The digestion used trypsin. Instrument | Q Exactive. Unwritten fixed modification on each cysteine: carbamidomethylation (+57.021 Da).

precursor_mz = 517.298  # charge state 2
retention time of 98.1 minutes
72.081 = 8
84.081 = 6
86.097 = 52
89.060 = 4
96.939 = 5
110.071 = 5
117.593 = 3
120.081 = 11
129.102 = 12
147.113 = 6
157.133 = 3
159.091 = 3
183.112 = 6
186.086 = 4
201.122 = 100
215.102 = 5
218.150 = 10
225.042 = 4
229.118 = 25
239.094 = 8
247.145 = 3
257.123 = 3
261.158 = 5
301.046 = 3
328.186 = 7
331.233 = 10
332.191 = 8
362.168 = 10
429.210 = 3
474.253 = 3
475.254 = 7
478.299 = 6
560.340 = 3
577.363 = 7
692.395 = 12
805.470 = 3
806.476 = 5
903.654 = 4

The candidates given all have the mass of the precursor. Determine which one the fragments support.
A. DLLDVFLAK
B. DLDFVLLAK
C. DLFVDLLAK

The answer is DLLDVFLAK, option A.

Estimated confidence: 0.99
Ion assignments:
Imm-V	72.081
Imm-K-NH3	84.081
Imm-L/I	86.097
Imm-F	120.081
y1-H2O	129.102
y1	147.113
a2	201.122
int DV	215.102
y2	218.150
b2	229.118
int VF	247.145
int FL	261.158
int LDV	328.186
y3	331.233
int DVF	362.168
int LDVF	475.254
y4	478.299
y5-NH3	560.340
y5	577.363
y6	692.395
y7	805.470